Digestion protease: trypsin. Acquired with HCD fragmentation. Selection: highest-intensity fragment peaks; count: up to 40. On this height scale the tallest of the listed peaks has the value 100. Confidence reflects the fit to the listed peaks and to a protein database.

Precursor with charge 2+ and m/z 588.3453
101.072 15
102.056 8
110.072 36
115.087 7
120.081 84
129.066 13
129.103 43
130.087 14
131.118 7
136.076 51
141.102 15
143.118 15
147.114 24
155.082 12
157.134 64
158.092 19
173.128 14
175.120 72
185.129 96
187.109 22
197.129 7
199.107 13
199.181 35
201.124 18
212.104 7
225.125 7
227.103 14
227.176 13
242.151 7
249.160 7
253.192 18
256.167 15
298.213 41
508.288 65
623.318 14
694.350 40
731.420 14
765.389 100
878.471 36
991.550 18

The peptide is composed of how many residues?
11 residues long.

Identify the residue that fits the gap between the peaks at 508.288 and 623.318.
Delta = 115.030; match: aspartate (D) (residue mass 115.027).

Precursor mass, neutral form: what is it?
1174.676 Da, i.e. (m/z − 1.00728) × 2.

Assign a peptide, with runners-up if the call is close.
LALIAADYAVR, 99%

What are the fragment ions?
y(1) +R (175.120) | y(4) +YAV (508.288) | y(5) +D (623.318) | y(6) +A (694.350) | y(7) +A (765.389) | y(8) +I (878.471) | y(9) +L (991.550) | b(2) +LA (185.129) | b(3) +L (298.213) | y(1)-NH3 (158.092) | a(2) (157.134) | int. LI-CO (199.181) | int. LI (227.176) | int. IAA (256.167) | immonium Y (136.076)

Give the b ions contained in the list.
b2 and b3.

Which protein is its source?
Sacsin (SACS, Q9NZJ4), residues 4483 to 4493.